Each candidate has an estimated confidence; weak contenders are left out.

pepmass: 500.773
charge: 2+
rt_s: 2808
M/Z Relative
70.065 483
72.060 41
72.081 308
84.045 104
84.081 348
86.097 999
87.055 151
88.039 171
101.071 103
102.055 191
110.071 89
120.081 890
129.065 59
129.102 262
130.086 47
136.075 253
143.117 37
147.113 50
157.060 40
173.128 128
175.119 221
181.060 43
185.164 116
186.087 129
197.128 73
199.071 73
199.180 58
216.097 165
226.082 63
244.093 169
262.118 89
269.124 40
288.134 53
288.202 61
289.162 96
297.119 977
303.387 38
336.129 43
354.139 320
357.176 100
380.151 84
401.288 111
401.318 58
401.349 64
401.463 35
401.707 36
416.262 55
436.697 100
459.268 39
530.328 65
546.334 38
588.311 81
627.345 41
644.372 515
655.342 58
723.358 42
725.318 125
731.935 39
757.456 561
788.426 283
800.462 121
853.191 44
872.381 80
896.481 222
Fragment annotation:
mz,ion
175.12,y1 +R
288.20,y2 +I
401.29,y3 +L
530.33,y4 +E
644.37,y5 +N
757.46,y6 +L
244.09,b2 +NE
357.18,b3 +L
627.35,y5-NH3
226.08,b2-H2O
87.06,a1
216.10,a2
84.05,imm E-H2O
86.10,imm L/I
102.06,imm E
Proposed peptides:
- NELNELIR | almost certain
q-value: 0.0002 | Observed mass: 999.531 Da

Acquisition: The sample originates from Schistosoma mansoni. Sample conditions: material: esophageal fragment of adult worm; time: adult, 45 days after mouse infection. Digestion of the proteins employed trypsin. MS/MS acquired on Q Exactive HF.